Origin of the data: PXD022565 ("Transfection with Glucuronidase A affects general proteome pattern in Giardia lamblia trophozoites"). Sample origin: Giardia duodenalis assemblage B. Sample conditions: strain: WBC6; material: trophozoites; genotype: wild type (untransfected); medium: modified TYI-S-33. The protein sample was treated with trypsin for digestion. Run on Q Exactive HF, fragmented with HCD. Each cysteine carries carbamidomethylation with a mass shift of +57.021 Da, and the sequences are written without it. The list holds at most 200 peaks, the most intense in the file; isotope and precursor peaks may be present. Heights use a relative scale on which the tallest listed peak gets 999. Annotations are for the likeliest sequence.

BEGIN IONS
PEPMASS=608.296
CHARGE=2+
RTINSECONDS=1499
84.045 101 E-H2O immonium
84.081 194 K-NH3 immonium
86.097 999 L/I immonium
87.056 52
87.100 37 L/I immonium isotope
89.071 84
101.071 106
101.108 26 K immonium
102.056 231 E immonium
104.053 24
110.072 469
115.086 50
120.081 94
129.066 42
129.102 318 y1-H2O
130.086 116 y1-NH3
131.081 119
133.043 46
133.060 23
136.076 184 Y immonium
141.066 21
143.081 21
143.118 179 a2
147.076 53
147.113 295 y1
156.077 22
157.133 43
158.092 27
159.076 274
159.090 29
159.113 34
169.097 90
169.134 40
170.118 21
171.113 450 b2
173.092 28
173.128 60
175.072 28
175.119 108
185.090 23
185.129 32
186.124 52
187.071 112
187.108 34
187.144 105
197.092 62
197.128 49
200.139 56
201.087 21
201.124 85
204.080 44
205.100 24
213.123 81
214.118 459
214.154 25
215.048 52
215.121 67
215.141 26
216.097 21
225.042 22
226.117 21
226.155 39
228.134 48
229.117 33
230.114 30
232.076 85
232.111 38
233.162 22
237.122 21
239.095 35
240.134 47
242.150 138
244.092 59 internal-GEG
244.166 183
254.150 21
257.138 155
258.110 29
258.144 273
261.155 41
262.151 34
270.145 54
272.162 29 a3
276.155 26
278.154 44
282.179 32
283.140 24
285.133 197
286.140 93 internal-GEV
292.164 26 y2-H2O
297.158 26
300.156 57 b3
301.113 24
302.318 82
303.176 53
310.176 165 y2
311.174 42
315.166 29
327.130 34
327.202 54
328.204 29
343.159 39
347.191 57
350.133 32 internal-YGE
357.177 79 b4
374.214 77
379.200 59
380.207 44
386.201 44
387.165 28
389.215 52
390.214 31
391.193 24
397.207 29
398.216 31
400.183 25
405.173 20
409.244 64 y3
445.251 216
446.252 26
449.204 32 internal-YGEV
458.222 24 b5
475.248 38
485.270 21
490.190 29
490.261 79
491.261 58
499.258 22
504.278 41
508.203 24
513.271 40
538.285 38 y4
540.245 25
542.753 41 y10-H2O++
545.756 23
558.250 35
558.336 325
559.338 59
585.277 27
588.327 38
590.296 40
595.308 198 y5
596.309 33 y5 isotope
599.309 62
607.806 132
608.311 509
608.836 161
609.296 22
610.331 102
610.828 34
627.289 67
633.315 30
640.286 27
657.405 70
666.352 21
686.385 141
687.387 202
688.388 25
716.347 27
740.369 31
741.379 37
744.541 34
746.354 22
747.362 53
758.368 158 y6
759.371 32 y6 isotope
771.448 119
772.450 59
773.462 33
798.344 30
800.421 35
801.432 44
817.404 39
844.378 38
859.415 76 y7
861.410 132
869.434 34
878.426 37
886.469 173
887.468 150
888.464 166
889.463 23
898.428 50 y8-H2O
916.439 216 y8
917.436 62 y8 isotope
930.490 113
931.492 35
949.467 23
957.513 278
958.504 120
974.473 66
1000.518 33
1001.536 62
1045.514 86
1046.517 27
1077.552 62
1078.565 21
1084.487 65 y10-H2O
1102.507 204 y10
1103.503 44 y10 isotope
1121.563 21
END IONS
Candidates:
1. LGEGTYGEVYK (99%)
Modified residues: none; Calculated monoisotopic mass: 1214.5819 Da; Explained intensity: 31%; Cleavages seen: 10 of 10; Taxon: Giardia duodenalis
Likely co-fragmented peptide: VNISNPVTGANK, charge 2, m/z 607.33; its peaks: b2 214.118, y2 261.155, b3 327.202, y4 389.215, y5 490.261, y7 686.385, y8 800.421